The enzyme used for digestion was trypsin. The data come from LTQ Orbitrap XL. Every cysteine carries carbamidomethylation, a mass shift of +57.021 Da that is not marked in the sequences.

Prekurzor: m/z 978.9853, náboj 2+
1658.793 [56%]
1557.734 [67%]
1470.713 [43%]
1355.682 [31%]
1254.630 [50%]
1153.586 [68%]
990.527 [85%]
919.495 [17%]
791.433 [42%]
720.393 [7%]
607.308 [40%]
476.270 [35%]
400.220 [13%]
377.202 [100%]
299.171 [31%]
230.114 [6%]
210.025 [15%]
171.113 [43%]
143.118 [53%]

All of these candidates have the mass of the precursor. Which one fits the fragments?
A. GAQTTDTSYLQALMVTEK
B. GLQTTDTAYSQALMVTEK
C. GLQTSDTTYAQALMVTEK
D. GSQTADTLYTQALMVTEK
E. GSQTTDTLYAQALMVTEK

Answer: C
The number of matched b and y ions is 6 for A, 11 for B, 16 for C, 6 for D and 8 for E.

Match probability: 99%
Identified fragments:
* 143.12 = a2
* 171.11 = b2
* 230.11 = internal QT
* 299.17 = b3
* 377.20 = y3
* 400.22 = b4
* 476.27 = y4
* 607.31 = y5
* 720.39 = y6
* 791.43 = y7
* 919.50 = y8
* 990.53 = y9
* 1153.59 = y10
* 1254.63 = y11
* 1355.68 = y12
* 1470.71 = y13
* 1557.73 = y14
* 1658.79 = y15